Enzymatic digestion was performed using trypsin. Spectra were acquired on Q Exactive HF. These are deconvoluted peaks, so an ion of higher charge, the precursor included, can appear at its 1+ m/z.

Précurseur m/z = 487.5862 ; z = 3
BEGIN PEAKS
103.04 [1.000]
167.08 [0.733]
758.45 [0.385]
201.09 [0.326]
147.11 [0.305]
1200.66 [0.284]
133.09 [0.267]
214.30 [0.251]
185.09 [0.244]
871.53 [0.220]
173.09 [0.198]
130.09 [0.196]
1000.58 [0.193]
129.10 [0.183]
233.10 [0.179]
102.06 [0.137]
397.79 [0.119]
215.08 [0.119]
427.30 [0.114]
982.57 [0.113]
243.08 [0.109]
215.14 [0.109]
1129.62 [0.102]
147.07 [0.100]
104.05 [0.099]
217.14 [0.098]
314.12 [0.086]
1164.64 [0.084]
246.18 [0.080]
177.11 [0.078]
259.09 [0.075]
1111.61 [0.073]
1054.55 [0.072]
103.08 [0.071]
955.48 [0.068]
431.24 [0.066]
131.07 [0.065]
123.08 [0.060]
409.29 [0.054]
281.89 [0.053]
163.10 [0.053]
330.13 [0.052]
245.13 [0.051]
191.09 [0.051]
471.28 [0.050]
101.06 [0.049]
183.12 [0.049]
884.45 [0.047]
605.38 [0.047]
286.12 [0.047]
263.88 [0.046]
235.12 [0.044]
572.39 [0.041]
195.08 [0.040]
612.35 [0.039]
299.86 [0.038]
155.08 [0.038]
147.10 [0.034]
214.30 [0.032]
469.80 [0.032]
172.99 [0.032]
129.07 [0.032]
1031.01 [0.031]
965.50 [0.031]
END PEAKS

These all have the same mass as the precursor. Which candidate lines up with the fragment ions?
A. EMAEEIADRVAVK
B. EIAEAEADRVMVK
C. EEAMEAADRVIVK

A - EMAEEIADRVAVK. Matches (b and y ions) = 8 for A, 2 for B and 6 for C.

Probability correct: 99%
What each peak is: 102.06 is a1; 104.05 is imm(M); 129.10 is y1-18; 130.09 is y1-17; 147.11 is y1; 233.10 is a2; 243.08 is b2-18; 246.18 is y2; 314.12 is b3-18; 330.13 is int AEE; 572.39 is y5; 758.45 is y7; 871.53 is y8; 982.57 is y9-18; 1000.58 is y9; 1111.61 is y10-18; 1129.62 is y10; 1200.66 is y11